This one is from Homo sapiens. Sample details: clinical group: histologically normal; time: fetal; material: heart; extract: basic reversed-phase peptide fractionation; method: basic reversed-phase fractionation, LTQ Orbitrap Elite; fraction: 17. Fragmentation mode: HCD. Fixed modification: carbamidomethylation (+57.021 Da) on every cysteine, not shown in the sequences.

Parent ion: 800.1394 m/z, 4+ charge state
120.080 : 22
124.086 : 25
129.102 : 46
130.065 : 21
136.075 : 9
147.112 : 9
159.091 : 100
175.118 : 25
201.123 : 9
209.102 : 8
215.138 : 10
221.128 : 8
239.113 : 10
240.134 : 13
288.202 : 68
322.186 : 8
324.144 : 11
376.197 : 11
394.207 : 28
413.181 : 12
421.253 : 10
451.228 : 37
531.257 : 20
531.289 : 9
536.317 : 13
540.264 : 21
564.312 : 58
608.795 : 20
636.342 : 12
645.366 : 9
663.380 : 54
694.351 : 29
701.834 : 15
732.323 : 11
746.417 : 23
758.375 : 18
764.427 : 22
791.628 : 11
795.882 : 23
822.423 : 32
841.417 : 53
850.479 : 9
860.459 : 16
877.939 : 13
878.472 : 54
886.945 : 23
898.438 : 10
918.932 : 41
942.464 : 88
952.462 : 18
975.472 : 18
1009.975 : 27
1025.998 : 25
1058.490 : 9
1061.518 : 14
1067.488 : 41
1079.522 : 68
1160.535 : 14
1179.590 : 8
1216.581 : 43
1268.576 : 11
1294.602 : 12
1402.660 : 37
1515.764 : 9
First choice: IEHGIITNWDDMEKIWHHTFYNELR - 0.99
Elemental formula: C146H209N39O41S; Calculated monoisotopic mass: 3196.5189 Da; Mass error: +3.0 ppm; Cleavages seen: 18 of 24; Order not fixed by the main ion series: I1-I6, N22-E23
Identified fragments:
120.080 : 22 (Imm-F)
124.086 : 25 (?)
129.102 : 46 (?)
130.065 : 21 (?)
136.075 : 9 (Imm-Y)
147.112 : 9 (?)
159.091 : 100 (Imm-W)
175.118 : 25 (y1)
201.123 : 9 (?)
209.102 : 8 (?)
215.138 : 10 (a2)
221.128 : 8 (?)
239.113 : 10 (int. HT)
240.134 : 13 (?)
288.202 : 68 (y2)
322.186 : 8 (?)
324.144 : 11 (int. WH)
376.197 : 11 (?)
394.207 : 28 (?)
413.181 : 12 (?)
421.253 : 10 (int. HGII)
451.228 : 37 (?)
531.257 : 20 (y8-18^2)
531.289 : 9 (y4)
536.317 : 13 (?)
540.264 : 21 (y8^2)
564.312 : 58 (?)
608.795 : 20 (y9^2)
636.342 : 12 (?)
645.366 : 9 (b6-18)
663.380 : 54 (b6)
694.351 : 29 (y5)
701.834 : 15 (y10^2)
732.323 : 11 (?)
746.417 : 23 (b7-18)
758.375 : 18 (y11^2)
764.427 : 22 (b7)
791.628 : 11 (?)
795.882 : 23 (p-17^4)
822.423 : 32 (y12^2)
841.417 : 53 (y6)
850.479 : 9 (a8)
860.459 : 16 (b8-18)
877.939 : 13 (y13-18^2)
878.472 : 54 (b8)
886.945 : 23 (y13^2)
898.438 : 10 (b15^2)
918.932 : 41 (?)
942.464 : 88 (y7)
952.462 : 18 (y14^2)
975.472 : 18 (?)
1009.975 : 27 (y15^2)
1025.998 : 25 (?)
1058.490 : 9 (y16-18^2)
1061.518 : 14 (y8-18)
1067.488 : 41 (y16^2)
1079.522 : 68 (y8)
1160.535 : 14 (y17^2)
1179.590 : 8 (?)
1216.581 : 43 (y9)
1268.576 : 11 (?)
1294.602 : 12 (b11)
1402.660 : 37 (y10)
1515.764 : 9 (?)